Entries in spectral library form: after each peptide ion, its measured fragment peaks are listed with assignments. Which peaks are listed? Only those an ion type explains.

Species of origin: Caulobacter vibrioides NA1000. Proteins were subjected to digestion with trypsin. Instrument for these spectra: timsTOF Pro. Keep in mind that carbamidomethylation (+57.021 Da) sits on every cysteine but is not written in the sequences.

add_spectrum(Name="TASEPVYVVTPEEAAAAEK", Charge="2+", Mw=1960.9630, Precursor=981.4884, mz=[360.191, 371.157, 389.168, 459.262, 557.291, 558.332, 560.304, 567.277, 585.288, 689.349, 720.355, 730.339, 748.354, 787.411, 829.411, 847.420, 915.440, 928.471, 946.486, 1016.485, 1047.540, 1115.559, 1214.621, 1377.679, 1573.814, 1702.854, 1961.968], rel=[41, 83, 84, 75, 23, 31, 27, 59, 106, 31, 22, 62, 167, 167, 108, 114, 184, 52, 75, 235, 118, 172, 112, 91, 260, 57, 999], ion=["PVY internal", "b4-H2O", "b4", "PVYV internal", "a6", "PVYVV internal", "y6", "b6-H2O", "b6", "y7", "a7", "b7-H2O", "b7", "y15++", "b8-H2O", "b8", "y9", "b9-H2O", "b9", "y10", "b10", "y11", "y12", "y13", "y15", "y16", "parent"])
Estimated confidence: secure